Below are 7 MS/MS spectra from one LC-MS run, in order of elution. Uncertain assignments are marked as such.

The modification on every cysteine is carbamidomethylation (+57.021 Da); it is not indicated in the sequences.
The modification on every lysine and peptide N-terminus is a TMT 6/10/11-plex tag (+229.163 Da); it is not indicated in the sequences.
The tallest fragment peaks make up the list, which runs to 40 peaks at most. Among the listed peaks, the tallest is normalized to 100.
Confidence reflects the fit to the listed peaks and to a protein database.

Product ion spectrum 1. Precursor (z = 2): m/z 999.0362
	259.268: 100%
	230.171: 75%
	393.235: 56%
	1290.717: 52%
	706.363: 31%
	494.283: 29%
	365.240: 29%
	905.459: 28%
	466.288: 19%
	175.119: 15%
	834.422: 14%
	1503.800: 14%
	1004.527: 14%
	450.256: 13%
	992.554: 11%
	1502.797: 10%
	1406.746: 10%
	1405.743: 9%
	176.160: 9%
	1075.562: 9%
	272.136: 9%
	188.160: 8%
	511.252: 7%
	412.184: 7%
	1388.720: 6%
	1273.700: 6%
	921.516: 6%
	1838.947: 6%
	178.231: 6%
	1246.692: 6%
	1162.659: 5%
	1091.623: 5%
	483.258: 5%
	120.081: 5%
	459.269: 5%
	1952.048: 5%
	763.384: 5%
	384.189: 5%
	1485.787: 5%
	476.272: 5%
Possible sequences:
1) YTPN[Deamidated]GAAVATFTLAVNR picked at isotope +1	90%
Modified residues: deamidation on N4 | Residues whose order the peaks leave open: T10-L13, A14-N16
Peak assignments:
230.171 cleaved tag
393.235 b1
1290.717 y13
706.363 b4
494.283 b2
365.240 a1
905.459 b7
466.288 a2
175.119 y1
834.422 b6
1503.800 y15 isotope
1004.527 b8
992.554 y9
1502.797 y15
1406.746 y14 isotope
1405.743 y14
1075.562 b9
272.136 y2-NH3
511.252 int. PN[Deamidated]GAAV
412.184 int. PN[Deamidated]GAA
1388.720 y14-NH3
1273.700 y13-NH3
921.516 y8
1162.659 y11
1091.623 y10
120.081 imm F
459.269 y4
763.384 b5
476.272 b2-H2O

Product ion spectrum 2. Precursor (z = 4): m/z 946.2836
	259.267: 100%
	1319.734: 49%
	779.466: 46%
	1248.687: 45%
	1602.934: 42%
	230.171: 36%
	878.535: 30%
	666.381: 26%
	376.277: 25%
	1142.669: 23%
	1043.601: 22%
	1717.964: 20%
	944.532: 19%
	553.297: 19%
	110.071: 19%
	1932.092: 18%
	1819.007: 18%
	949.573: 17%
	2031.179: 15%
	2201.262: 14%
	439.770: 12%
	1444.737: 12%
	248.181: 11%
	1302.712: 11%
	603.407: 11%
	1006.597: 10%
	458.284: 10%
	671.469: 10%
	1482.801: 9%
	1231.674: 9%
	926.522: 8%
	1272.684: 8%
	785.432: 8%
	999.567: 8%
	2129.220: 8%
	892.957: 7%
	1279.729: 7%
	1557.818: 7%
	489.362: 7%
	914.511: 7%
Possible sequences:
1) HADIIVAGNQAYVAVVLTN[Deamidated]GNKGAVEN[Deamidated]NLK	50%
2) HADIIVAGNQAYVAVVLTN[Deamidated]GN[Deamidated]KGAVENNLK	45%
These differ only in where the modification sits.
Peak assignments (first sequence):
1319.734 b11
779.466 b5
1248.687 b10
1602.934 y11
230.171 cleaved tag
878.535 b6
666.381 b4
376.277 y1
1717.964 y12
553.297 b3
110.071 imm H
1932.092 y14
1819.007 y13
949.573 b7
2031.179 y15
2201.262 y17
439.770 b6²⁺
1302.712 b11-NH3
603.407 y3
1006.597 b8
1482.801 b12
1231.674 b10-NH3
999.567 y7-H2O
489.362 y2

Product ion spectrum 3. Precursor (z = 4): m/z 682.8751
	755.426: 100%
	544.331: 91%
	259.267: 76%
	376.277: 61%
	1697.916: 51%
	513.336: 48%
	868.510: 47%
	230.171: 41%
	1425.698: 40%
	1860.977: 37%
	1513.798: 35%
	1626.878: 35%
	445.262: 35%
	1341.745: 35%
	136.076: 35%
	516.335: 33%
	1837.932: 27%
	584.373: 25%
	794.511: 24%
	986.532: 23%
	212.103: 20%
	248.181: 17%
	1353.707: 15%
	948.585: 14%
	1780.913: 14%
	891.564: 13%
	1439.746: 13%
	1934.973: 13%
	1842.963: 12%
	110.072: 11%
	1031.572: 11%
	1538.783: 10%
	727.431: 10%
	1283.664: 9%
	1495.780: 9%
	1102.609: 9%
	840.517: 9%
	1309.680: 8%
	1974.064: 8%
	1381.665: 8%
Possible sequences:
1) TNVPNIYAIGDIIEGPPLAHK + a calcium ion in place of two protons (+37.947 Da) (site open)	90%
Peak assignments:
755.426 b5
544.331 b3
376.277 y1
1697.916 y14
513.336 y2
868.510 b6
230.171 cleaved tag
1860.977 y15
1513.798 y12
1626.878 y13
445.262 b2
1341.745 y10
136.076 imm Y
516.335 a3
1837.932 b15
584.373 y3
794.511 y5
212.103 int. PN
948.585 y7
1780.913 b14
891.564 y6
1439.746 y11-NH3
1934.973 b16
1842.963 y15-H2O
110.072 imm H
1031.572 b7
727.431 a5
1495.780 y12-H2O
1102.609 b8
840.517 a6
1974.064 y16

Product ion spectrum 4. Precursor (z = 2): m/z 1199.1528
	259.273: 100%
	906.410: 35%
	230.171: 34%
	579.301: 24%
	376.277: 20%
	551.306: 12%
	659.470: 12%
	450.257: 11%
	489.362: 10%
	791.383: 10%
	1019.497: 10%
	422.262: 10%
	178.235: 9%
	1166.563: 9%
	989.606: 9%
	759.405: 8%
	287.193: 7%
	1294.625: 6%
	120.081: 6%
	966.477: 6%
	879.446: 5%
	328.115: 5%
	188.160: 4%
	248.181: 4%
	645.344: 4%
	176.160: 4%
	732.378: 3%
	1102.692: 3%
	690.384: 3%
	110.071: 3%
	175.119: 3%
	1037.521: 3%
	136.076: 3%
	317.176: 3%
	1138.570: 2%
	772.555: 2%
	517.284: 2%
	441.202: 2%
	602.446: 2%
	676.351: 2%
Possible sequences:
1) GYEPDDLFQIGCIGLLK picked at isotope +1	99%
Modified residues: only the fixed ones | Residues whose order the peaks leave open: G11-C12
Peak assignments:
906.410 b6
230.171 cleaved tag
579.301 b3
376.277 y1
551.306 a3
659.470 y4
450.257 b2
489.362 y2
791.383 b5
1019.497 b7
422.262 a2
1166.563 b8
989.606 y7
287.193 b1
1294.625 b9
120.081 imm F
328.115 int. PDD
1102.692 y8
136.076 imm Y
1138.570 a8
772.555 y5
441.202 int. PDDL
602.446 y3
676.351 b4

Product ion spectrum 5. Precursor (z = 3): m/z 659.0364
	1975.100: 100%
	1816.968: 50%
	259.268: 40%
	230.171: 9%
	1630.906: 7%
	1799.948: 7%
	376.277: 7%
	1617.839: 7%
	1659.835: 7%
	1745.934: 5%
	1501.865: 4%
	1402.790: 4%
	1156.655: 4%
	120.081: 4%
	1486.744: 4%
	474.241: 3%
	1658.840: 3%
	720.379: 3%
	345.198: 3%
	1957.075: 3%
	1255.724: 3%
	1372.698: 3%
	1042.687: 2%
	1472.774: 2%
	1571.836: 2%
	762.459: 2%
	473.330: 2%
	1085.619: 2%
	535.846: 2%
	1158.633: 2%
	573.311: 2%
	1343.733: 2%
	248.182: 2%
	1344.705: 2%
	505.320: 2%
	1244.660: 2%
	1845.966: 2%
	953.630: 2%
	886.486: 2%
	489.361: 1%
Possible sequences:
1) DEVFVAFLAENLK with a sodium ion in place of a proton (+21.982 Da) (unlocalised)	90%
Peak assignments:
1975.100 precursor
230.171 cleaved tag
1630.906 y12
376.277 y1
1501.865 y11
1402.790 y10
1156.655 y8
120.081 imm F
1486.744 b11
474.241 b2
720.379 b4
345.198 b1
1255.724 y9
1372.698 b10
1085.619 y7
573.311 b3
1344.705 a10
489.361 y2

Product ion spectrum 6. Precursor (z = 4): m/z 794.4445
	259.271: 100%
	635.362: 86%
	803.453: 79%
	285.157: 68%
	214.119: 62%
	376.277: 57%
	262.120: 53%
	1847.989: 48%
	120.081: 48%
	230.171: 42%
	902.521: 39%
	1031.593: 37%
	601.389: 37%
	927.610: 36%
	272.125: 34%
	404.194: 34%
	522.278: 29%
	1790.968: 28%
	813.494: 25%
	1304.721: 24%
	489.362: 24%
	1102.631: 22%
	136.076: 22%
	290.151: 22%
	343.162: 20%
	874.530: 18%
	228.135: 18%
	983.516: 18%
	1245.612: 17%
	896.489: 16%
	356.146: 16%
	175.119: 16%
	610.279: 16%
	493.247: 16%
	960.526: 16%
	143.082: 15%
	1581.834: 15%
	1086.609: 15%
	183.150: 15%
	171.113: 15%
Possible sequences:
1) ILLEDFAAVYTQLEQGNEPVLPQK picked at isotope +1	55%
Peak assignments:
376.277 y1
120.081 imm F
230.171 cleaved tag
1031.593 b7
601.389 y3
813.494 b5
1102.631 b8
136.076 imm Y
290.151 int. FAA
896.489 y14-H2O²⁺

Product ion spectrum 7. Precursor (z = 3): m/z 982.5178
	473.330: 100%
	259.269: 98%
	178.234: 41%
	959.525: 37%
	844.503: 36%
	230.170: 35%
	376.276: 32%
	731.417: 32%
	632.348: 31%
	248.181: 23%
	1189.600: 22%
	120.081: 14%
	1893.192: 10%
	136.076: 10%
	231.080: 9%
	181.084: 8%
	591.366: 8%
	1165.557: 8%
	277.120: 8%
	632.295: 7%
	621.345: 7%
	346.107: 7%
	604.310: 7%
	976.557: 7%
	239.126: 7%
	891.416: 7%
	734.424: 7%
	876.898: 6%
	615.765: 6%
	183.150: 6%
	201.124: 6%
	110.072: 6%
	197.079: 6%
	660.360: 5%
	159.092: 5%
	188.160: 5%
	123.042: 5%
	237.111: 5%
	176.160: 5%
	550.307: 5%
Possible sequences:
1) SISDVLDM[Oxidation]TVEDALSFFENIPK picked at isotope +1	90%
Modified residues: oxidation on M8 | Residues whose order the peaks leave open: S1-D4, M8-F16, F17-I20
Peak assignments:
473.330 y2
959.525 b7
844.503 b6
230.170 cleaved tag
376.276 y1
731.417 b5
632.348 b4
1189.600 b9-H2O
120.081 imm F
277.120 int. FE
976.557 y6
201.124 int. IS

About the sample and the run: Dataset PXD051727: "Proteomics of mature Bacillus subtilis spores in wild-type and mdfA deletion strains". The sample was obtained from Bacillus subtilis PY79. Sample conditions: strain: PY79; material: mature spores; extract: high pH reversed-phase peptide fraction; fraction: 5. Protease used: trypsin. Acquired on Orbitrap Fusion.